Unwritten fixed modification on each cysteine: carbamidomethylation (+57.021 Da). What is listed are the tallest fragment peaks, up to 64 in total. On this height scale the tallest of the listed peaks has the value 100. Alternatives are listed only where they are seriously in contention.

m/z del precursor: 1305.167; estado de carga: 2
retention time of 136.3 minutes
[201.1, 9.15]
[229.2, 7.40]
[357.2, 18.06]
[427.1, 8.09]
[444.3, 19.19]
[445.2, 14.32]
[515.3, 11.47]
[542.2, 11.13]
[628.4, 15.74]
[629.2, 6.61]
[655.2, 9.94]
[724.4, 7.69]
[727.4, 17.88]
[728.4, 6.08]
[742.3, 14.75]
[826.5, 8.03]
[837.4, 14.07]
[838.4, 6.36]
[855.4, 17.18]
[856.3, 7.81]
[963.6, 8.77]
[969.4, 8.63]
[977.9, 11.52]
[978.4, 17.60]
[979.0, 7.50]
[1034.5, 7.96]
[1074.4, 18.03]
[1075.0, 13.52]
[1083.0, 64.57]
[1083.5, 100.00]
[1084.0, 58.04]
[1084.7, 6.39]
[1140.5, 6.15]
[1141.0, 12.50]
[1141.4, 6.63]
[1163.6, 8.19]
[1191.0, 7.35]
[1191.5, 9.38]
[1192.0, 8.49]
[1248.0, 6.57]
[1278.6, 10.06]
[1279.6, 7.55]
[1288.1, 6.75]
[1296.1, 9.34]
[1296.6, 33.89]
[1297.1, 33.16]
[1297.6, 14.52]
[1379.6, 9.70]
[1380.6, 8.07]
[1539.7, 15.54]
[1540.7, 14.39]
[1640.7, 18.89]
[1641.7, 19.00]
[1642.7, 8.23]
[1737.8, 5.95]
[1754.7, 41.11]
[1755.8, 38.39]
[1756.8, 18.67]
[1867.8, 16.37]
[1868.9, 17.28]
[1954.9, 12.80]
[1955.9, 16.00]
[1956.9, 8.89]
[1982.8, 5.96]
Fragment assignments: y_3 357.2, y_4 444.3, y_5 515.3, y_6 628.4, y_7 727.4, y_8 826.5, y_9 963.6, y_10 1034.5, y_11 1163.6, y_12 1278.6, y_13 1379.6, y_14 1539.7, y_15 1640.7, y_16 1754.7, y_17 1867.8, y_18 1954.9, y_18²⁺ 978.4, y_20²⁺ 1083.0, y_21²⁺ 1141.0, y_22²⁺ 1191.5, y_23²⁺ 1248.0, b_2 229.2, b_5 542.2, b_6 655.2, b_7 742.3, b_8 855.4, b_9 969.4, y_16-NH3 1737.8, b_7-H2O 724.4, b_8-H2O 837.4, a_2 201.1, b_4-H2O or y_4-NH3 427.1, precursor-H2O²⁺ 1296.6, precursor-NH3²⁺ 1297.1, y_6 isotope 629.2, y_7 isotope 728.4, b_8-H2O isotope 838.4, b_8 isotope 856.3, y_12 isotope 1279.6, y_13 isotope 1380.6, y_14 isotope 1540.7, y_15 isotope 1641.7, y_16 isotope 1755.8, y_17 isotope 1868.9, y_18 isotope 1955.9
Best candidate: DITDPLSLNTCTDEAHVVLASPLK
Probability correct: 99%
Chemical formula: C112H185N29O40S | Intensity explained: 67% | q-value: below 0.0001 | From protein: 7SK snRNA methylphosphate capping enzyme (Mepce, Q8K3A9) | Neutral mass: 2608.319 Da | Order taken from the database: P22-K24

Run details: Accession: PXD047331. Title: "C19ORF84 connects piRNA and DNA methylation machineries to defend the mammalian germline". Sample source (organism): Mus musculus. The peptides result from digestion with trypsin. Acquisition details: instrument Orbitrap Fusion Lumos, fragmentation HCD. Fragment m/z values are accurate only to about 0.5.